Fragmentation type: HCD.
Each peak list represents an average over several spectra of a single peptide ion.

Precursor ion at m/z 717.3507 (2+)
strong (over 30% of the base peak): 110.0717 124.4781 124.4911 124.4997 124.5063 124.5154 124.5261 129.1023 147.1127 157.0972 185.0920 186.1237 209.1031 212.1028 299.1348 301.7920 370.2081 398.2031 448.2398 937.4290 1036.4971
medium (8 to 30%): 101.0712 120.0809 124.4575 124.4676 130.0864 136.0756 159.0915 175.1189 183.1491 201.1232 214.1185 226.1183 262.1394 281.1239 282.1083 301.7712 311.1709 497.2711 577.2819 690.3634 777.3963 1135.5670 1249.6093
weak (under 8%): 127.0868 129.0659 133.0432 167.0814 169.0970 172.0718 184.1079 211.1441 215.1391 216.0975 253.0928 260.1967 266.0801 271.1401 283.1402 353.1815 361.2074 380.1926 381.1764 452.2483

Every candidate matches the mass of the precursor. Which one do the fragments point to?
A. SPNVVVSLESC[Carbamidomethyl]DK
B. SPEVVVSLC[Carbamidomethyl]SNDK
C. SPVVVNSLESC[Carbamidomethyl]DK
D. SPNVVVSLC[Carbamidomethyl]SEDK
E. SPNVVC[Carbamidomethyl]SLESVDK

Choose E, SPNVVC[Carbamidomethyl]SLESVDK. The counts of b and y ions that match are 10 for A, 4 for B, 4 for C, 10 for D and 15 for E.

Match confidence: 0.99
Fragment assignments: {"129.1023": "y1-H2O", "130.0864": "y1-NH3", "133.0432": "imm C(cam)", "147.1127": "y1", "157.0972": "a2", "167.0814": "b2-H2O", "184.1079": "int. PN-CO", "185.0920": "b2", "186.1237": "int. NV-CO", "201.1232": "int. SL", "212.1028": "int. PN", "214.1185": "int. NV", "262.1394": "y2", "271.1401": "a3", "281.1239": "b3-H2O", "282.1083": "b3-NH3", "299.1348": "b3", "311.1709": "int. PNV", "361.2074": "y3", "370.2081": "a4", "380.1926": "b4-H2O", "381.1764": "b4-NH3", "398.2031": "b4", "448.2398": "y4", "497.2711": "b5", "577.2819": "y5", "690.3634": "y6", "777.3963": "y7", "937.4290": "y8", "1036.4971": "y9", "1135.5670": "y10", "1249.6093": "y11"}